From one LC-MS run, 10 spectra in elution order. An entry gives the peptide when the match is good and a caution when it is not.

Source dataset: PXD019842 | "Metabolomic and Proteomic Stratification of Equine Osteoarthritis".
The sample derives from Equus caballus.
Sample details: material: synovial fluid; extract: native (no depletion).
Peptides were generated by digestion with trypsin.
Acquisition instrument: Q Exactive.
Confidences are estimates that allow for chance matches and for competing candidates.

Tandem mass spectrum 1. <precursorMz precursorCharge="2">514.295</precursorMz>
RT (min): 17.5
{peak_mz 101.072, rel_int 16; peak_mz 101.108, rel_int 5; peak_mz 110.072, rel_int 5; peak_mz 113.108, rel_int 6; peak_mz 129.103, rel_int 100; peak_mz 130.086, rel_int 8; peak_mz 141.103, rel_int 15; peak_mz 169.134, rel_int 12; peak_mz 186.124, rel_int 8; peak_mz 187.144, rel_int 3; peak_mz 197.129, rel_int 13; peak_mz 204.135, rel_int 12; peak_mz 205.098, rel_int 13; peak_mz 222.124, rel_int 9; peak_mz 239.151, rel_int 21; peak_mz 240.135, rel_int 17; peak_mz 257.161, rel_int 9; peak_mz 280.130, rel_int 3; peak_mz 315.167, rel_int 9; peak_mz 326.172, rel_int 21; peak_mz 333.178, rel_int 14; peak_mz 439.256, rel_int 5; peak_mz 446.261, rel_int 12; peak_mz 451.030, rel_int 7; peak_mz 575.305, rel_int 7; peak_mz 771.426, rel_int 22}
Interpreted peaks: 129.103 = y1-H2O; 771.426 = y6; 326.172 = int. PVE; 239.151 = b2-H2O; 240.135 = b2-NH3; 101.072 = imm(Q); 333.178 = y2; 446.261 = y3; 257.161 = b2; 315.167 = y2-H2O; 130.086 = y1-NH3; 575.305 = y4; 101.108 = a1; 439.256 = int. PVEI
Proposed peptide: KQPVEIE[Carbamidomethyl]K - uncertain / KQPVEIEK[Carbamidomethyl] - outside chance
Measured neutral mass: 1026.575 Da

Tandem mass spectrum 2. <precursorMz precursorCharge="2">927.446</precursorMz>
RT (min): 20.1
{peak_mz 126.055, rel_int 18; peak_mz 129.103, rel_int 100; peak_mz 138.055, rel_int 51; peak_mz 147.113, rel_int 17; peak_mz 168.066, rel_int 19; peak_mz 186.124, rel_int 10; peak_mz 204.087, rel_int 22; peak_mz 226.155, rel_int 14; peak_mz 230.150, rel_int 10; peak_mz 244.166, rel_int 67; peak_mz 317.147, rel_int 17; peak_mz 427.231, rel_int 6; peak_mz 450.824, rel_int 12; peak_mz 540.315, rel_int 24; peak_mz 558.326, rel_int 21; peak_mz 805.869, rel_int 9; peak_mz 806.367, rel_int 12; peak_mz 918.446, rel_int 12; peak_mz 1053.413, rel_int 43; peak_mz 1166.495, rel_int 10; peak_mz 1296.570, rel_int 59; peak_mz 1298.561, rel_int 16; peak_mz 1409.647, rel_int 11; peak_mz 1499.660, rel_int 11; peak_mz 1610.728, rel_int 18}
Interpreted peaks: 129.103 = y1-H2O; 244.166 = y2; 1296.570 = y11; 540.315 = b6-H2O; 558.326 = b6; 1610.728 = b15; 147.113 = y1; 317.147 = b4; 226.155 = y2-H2O; 918.446 = prec-H2O++; 806.367 = b15++ isotope; 1409.647 = y12; 186.124 = int. GK; 230.150 = int. TK; 805.869 = b15++; 427.231 = b5-H2O
Proposed peptide: ASGTKLPEC[Carbamidomethyl]EAVC[Carbamidomethyl]GKPK with a sodium ion in place of a proton (+21.982 Da) (unlocalised) - uncertain
Measured neutral mass: 1852.877 Da

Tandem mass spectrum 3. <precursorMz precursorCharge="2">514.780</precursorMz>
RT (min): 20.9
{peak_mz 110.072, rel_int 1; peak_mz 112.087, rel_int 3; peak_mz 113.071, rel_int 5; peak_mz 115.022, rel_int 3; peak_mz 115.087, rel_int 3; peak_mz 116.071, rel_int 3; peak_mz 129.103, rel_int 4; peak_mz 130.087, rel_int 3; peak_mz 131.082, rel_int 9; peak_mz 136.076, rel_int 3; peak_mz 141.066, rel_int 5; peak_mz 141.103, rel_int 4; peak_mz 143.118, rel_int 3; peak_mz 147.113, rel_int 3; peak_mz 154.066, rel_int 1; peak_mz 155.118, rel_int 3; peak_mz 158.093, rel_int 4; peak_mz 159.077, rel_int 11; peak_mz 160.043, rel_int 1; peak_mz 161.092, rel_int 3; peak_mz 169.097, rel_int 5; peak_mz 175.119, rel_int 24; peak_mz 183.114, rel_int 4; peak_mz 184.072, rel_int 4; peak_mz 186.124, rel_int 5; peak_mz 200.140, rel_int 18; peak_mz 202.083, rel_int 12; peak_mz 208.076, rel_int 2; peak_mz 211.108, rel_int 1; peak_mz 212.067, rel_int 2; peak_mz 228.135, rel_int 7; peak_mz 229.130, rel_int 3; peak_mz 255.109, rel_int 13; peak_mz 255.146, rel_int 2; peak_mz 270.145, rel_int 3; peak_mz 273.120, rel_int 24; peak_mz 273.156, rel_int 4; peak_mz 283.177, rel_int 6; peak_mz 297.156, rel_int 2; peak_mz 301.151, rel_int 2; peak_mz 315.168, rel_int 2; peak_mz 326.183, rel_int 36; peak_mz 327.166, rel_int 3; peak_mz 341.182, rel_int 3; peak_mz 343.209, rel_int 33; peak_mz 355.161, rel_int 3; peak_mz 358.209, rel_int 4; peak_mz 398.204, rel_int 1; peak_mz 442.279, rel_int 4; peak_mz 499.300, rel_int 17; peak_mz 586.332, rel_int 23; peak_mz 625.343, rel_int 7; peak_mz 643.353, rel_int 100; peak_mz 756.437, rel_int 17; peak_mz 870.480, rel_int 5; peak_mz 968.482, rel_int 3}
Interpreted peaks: 643.353 = y7; 326.183 = y3-NH3; 343.209 = y3; 175.119 = y1; 273.120 = b3; 586.332 = y6; 200.140 = int. NL-CO; 499.300 = y5; 756.437 = y8; 255.109 = b3-H2O; 202.083 = int. SN; 159.077 = b2; 131.082 = a2; 625.343 = y7-H2O; 228.135 = int. NL; 169.097 = int. PA; 870.480 = y9; 141.066 = b2-H2O; 141.103 = int. PA-CO; 442.279 = y4; 158.093 = y1-NH3; 184.072 = int. SN-H2O; 112.087 = imm(R-NH3); 341.182 = int. SGVP; 229.130 = y2-NH3; 297.156 = int. SNL-H2O; 301.151 = int. GSGV; 315.168 = int. SNL
Proposed peptide: ASNLGSGVPAR - secure
PTMs: none | Molecular formula: C42H73N15O15 | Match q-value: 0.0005 | Measured neutral mass: 1027.545 Da

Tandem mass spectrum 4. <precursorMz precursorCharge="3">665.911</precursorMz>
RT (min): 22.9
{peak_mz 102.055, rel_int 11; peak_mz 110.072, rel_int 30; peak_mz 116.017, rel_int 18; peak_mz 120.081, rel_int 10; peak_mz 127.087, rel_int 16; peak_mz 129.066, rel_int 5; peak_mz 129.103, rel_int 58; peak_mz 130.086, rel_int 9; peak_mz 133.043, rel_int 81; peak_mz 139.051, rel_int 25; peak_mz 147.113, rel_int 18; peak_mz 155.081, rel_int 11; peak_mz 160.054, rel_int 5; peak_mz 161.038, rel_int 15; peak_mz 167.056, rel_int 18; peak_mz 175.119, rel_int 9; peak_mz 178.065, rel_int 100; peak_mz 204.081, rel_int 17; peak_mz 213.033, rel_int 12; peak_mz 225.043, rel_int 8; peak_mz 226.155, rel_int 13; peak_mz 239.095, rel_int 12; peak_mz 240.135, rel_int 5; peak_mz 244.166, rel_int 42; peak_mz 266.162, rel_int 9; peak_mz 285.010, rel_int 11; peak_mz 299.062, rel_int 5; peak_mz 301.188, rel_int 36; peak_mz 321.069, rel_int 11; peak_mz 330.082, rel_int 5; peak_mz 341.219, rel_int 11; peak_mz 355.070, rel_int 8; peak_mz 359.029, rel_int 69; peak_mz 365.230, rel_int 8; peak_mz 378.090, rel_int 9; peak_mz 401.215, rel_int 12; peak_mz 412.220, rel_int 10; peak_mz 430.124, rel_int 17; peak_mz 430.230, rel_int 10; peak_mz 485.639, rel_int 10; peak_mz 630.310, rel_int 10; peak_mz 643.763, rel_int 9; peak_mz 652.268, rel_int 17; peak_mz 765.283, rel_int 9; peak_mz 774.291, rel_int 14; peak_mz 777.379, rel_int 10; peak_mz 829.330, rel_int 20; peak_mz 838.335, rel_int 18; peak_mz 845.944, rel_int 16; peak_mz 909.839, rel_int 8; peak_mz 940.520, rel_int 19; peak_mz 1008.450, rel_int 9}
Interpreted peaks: 133.043 = a1; 129.103 = y1-H2O; 244.166 = y2; 301.188 = y3; 829.330 = y15-H2O++; 147.113 = y1; 838.335 = y15++; 652.268 = y11++; 226.155 = y2-H2O; 321.069 = b2; 102.055 = imm(E); 430.230 = y4; 412.220 = y4-H2O; 630.310 = y6; 485.639 = b8-H2O++; 120.081 = imm(F); 777.379 = y7; 130.086 = y1-NH3; 378.090 = b3; 1008.450 = y9; 909.839 = y16-NH3++
Proposed peptide: C[Carbamidomethyl]C[Carbamidomethyl]GAEDKEAC[Carbamidomethyl]FAEEGPK with a calcium ion in place of two protons (+37.947 Da) (unlocalised) - probable
Measured neutral mass: 1994.711 Da

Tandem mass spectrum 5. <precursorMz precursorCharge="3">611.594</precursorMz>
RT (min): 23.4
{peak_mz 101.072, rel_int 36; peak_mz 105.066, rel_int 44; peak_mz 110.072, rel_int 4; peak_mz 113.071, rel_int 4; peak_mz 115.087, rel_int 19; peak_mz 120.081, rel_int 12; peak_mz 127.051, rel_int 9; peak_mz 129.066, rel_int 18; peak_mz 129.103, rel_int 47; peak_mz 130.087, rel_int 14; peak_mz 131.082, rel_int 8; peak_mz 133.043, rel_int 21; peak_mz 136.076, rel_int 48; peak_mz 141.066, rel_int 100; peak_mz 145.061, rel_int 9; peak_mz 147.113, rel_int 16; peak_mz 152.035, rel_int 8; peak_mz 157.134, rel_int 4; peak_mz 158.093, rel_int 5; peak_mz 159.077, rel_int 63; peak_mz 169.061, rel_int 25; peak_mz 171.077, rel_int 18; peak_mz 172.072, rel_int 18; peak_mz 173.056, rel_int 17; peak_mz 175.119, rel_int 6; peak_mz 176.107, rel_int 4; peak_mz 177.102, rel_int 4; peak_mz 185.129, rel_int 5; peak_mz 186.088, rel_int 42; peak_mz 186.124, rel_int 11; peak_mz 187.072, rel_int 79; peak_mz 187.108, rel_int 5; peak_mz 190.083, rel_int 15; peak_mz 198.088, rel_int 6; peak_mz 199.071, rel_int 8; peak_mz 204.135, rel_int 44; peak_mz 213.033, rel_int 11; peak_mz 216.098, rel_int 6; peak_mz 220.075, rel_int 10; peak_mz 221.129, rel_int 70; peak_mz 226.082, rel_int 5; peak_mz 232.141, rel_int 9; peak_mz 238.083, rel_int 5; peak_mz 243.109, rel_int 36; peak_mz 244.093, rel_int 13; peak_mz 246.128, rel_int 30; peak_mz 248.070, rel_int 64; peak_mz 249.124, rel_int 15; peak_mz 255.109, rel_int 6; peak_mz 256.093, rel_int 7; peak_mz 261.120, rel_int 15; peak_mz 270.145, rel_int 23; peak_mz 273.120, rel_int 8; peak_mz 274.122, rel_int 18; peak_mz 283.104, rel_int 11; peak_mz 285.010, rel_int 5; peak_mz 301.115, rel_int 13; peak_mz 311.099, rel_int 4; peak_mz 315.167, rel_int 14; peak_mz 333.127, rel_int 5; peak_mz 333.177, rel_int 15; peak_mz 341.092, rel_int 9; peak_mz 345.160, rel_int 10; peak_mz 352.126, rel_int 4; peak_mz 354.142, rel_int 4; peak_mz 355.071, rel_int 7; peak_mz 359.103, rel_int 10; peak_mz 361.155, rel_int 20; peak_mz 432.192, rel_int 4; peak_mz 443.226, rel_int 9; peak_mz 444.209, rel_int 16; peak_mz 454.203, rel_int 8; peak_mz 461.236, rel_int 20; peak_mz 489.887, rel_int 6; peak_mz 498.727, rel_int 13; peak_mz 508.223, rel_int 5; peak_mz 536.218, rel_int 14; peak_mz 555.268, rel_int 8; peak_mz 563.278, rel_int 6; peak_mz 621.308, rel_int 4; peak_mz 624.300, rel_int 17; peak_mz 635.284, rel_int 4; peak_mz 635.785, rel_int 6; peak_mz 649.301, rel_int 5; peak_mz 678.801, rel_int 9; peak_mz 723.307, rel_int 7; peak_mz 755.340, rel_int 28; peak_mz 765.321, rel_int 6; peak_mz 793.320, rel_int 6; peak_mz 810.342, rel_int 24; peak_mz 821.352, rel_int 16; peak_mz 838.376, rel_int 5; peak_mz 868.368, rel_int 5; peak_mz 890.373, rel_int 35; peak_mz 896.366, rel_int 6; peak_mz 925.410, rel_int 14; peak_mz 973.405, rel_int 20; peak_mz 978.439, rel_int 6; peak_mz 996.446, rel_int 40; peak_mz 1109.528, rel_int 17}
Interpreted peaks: 136.076 = imm(Y); 129.103 = y1-H2O; 204.135 = y2; 101.072 = a1; 755.340 = y6; 133.043 = imm(C(cam)); 461.236 = y4; 973.405 = y8; 361.155 = int. SC[Carbamidomethyl]L; 129.066 = b1; 624.300 = y5; 147.113 = y1; 444.209 = y4-NH3; 333.177 = y3; 315.167 = y3-H2O; 130.087 = y1-NH3; 301.115 = b3; 244.093 = b2; 283.104 = b3-H2O; 186.124 = y2-H2O; 345.160 = int. C[Carbamidomethyl]LA; 443.226 = y4-H2O; 273.120 = a3; 216.098 = a2; 868.368 = y7-H2O; 187.108 = y2-NH3; 226.082 = b2-H2O; 432.192 = int. SC[Carbamidomethyl]LA
Proposed peptide: [Carbamidomethyl]-ADGQSC[Carbamidomethyl]LASMMYQEGK - favoured
Measured neutral mass: 1831.760 Da

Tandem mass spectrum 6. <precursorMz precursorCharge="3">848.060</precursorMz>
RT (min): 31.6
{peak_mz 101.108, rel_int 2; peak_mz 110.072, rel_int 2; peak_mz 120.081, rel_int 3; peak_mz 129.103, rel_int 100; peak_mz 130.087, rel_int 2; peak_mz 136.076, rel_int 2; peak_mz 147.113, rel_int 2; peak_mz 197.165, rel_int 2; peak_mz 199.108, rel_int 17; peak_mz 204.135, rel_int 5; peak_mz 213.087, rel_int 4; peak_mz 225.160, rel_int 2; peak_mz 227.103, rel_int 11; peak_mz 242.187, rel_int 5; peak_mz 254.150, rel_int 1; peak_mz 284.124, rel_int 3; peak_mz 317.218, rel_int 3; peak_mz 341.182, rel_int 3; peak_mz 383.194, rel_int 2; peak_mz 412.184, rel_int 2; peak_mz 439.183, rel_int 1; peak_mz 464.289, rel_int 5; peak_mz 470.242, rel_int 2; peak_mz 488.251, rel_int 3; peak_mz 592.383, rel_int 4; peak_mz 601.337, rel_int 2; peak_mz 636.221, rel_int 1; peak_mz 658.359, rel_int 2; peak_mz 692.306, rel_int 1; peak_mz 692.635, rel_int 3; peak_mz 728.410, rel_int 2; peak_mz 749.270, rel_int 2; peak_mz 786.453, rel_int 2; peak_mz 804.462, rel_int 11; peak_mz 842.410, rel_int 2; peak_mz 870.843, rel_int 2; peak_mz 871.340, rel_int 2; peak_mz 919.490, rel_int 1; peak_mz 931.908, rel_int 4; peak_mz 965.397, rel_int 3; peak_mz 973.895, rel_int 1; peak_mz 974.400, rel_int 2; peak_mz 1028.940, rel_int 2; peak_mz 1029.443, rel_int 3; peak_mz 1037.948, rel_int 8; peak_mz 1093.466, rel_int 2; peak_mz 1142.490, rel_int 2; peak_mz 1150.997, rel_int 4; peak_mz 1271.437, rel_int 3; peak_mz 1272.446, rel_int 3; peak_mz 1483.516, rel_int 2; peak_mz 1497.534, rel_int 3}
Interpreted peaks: 129.103 = y1-H2O; 804.462 = y7; 1037.948 = y18++; 242.187 = b2; 464.289 = y4; 204.135 = y2; 592.383 = y5; 1150.997 = y20++; 931.908 = y16++; 1029.443 = y18-NH3++; 341.182 = int. PDK; 284.124 = int. PDA; 120.081 = imm(F); 317.218 = y3; 488.251 = int. PDKF; 1142.490 = y20-NH3++; 1028.940 = y18-H2O++; 601.337 = int. PDKFL; 225.160 = b2-NH3; 130.087 = y1-NH3; 1093.466 = y19-H2O++; 101.108 = imm(K); 147.113 = y1; 786.453 = y7-H2O; 412.184 = int. PDAQ; 658.359 = int. PDKFLG; 919.490 = y8; 439.183 = int. PEPD
Proposed peptide: LKPEPDAQC[Carbamidomethyl]AAFQEDPDKFLGK plus a calcium ion in place of two protons (+37.947 Da), site not determined - uncertain
Measured neutral mass: 2541.158 Da

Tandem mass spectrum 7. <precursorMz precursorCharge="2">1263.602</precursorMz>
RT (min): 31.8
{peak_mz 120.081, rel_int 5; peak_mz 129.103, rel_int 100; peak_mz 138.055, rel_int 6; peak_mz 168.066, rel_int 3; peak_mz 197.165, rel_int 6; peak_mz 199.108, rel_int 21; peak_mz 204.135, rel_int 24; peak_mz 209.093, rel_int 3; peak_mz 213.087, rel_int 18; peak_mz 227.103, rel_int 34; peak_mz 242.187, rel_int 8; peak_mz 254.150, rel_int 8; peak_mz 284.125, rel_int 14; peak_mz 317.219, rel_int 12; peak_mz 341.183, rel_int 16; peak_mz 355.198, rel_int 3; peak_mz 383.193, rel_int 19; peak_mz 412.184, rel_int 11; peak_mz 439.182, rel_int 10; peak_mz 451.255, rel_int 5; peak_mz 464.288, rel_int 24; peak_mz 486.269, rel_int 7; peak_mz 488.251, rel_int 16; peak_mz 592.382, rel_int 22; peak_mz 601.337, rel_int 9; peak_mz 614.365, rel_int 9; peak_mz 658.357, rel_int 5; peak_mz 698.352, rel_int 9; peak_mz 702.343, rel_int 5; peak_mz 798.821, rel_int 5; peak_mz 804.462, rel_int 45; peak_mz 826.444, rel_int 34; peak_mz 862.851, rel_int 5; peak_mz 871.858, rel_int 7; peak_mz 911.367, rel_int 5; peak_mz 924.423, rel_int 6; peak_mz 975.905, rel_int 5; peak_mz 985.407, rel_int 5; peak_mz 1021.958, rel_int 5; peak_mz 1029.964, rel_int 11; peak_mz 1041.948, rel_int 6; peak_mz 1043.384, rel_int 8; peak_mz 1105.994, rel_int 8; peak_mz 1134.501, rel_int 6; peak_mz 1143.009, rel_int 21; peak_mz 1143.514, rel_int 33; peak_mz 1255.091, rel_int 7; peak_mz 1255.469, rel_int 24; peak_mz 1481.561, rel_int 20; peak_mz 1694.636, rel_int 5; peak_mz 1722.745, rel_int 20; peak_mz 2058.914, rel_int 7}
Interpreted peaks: 129.103 = y1-H2O; 804.462 = y7; 1143.514 = y20++ isotope; 464.288 = y4; 204.135 = y2; 592.382 = y5; 1143.009 = y20++; 1722.745 = b15; 488.251 = int. PDKF; 341.183 = int. PDK; 317.219 = y3; 1029.964 = y18++; 601.337 = int. PDKFL; 242.187 = b2; 2058.914 = y18; 1255.091 = prec-NH3++; 1134.501 = y20-NH3++; 120.081 = imm(F); 451.255 = b4-NH3; 702.343 = b6; 658.357 = int. PDKFLG; 355.198 = int. KPE
Proposed peptide: LKPEPDAQC[Carbamidomethyl]AAFQEDPDKFLGK and a sodium ion in place of a proton (+21.982 Da), position not fixed by the fragments - uncertain
Measured neutral mass: 2525.189 Da

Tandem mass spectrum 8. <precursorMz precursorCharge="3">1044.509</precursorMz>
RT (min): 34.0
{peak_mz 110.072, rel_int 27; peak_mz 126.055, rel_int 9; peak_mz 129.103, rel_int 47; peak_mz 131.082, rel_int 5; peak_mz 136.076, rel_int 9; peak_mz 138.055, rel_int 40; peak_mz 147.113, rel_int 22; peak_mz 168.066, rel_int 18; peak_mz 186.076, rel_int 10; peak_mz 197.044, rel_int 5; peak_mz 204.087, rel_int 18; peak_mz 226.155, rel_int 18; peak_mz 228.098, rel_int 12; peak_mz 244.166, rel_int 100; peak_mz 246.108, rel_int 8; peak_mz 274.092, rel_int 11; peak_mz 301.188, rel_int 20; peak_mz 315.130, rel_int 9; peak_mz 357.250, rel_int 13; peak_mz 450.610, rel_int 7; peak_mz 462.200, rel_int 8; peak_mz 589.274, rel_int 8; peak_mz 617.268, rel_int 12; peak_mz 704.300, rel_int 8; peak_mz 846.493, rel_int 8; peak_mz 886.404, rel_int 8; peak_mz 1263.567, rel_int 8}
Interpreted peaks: 244.166 = y2; 129.103 = y1-H2O; 110.072 = imm(H); 147.113 = y1; 226.155 = y2-H2O; 357.250 = y3; 228.098 = b2-H2O; 617.268 = b5; 136.076 = imm(Y); 315.130 = b3-H2O; 846.493 = y8; 886.404 = b8-H2O; 462.200 = b4-H2O; 704.300 = b6; 589.274 = a5; 246.108 = b2; 131.082 = a1
Proposed peptide: [Carbamidomethyl]-TSSFHSSLTEQDSKDNTYSLSSTLTLPK - uncertain
Measured neutral mass: 3130.505 Da

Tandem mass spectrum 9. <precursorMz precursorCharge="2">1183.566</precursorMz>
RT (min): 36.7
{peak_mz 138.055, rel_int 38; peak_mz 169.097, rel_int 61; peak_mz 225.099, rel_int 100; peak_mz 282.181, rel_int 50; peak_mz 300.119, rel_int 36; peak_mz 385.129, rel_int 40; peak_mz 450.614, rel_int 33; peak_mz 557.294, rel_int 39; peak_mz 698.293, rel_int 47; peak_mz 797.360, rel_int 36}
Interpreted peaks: 225.099 = b2; 169.097 = int. PA; 282.181 = int. LPA; 698.293 = b6; 385.129 = b3; 557.294 = y6; 300.119 = int. PSD; 797.360 = b7
Proposed peptide: SHC[Carbamidomethyl]IAEVKEDDLPSDLPALAAD - uncertain
Measured neutral mass: 2365.117 Da

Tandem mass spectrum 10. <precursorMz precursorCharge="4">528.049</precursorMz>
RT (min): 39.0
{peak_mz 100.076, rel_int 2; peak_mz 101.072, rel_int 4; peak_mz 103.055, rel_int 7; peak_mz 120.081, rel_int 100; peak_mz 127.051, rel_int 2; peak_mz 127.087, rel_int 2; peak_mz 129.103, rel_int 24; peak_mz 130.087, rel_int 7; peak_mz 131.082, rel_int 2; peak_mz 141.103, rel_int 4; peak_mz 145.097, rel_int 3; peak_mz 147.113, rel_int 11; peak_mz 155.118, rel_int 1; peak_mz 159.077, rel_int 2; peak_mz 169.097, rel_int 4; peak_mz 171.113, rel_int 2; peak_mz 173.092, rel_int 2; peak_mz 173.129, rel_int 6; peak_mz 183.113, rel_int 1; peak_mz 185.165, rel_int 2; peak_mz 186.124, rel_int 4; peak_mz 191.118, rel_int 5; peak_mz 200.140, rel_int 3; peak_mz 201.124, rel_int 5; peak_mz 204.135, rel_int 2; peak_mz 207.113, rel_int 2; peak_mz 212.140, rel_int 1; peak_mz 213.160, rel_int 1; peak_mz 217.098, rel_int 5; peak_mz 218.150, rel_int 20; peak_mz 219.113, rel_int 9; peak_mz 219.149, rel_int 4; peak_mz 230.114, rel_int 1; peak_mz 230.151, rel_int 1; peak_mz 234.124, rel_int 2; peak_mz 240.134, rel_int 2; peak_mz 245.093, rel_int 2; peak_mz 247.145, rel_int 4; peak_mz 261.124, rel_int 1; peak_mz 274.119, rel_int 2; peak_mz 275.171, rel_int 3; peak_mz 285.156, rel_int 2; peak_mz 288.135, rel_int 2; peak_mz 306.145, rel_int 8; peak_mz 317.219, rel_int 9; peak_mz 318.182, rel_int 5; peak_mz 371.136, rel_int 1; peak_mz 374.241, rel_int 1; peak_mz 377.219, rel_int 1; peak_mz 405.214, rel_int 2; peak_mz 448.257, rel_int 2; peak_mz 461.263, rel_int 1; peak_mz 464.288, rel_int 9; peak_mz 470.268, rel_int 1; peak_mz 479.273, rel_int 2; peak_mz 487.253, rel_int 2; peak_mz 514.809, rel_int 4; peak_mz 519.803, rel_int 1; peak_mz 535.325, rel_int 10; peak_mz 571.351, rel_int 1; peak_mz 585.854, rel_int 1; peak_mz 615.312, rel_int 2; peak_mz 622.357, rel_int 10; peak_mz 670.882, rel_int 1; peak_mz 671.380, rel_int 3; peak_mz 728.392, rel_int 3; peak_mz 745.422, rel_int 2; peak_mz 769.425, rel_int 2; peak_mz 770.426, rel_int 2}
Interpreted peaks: 120.081 = imm(F); 129.103 = y1-H2O; 218.150 = y2; 147.113 = y1; 622.357 = y6; 535.325 = y5; 219.113 = int. AF; 317.219 = y3; 464.288 = y4; 306.145 = int. FSA; 130.087 = y1-NH3; 201.124 = y2-NH3; 318.182 = int. AFV; 191.118 = int. AF-CO; 219.149 = int. FV-CO; 101.072 = a1; 247.145 = int. FV; 200.140 = y2-H2O; 728.392 = b6; 171.113 = int. LG; 185.165 = int. VL-CO; 288.135 = int. FSA-H2O; 131.082 = int. SA-CO; 615.312 = b5; 405.214 = int. SAFV; 479.273 = b8++; 285.156 = int. LGN; 159.077 = int. SA; 769.425 = y7; 487.253 = b4; 470.268 = b8-H2O++; 519.803 = b9-H2O++; 212.140 = int. TK-H2O; 670.882 = b12++; 461.263 = y13+++; 213.160 = int. VL; 230.114 = b2; 230.151 = int. TK
Proposed peptide: [Carbamidomethyl]-ATKEQLKTVLGNFSAFVAK - favoured
Measured neutral mass: 2108.167 Da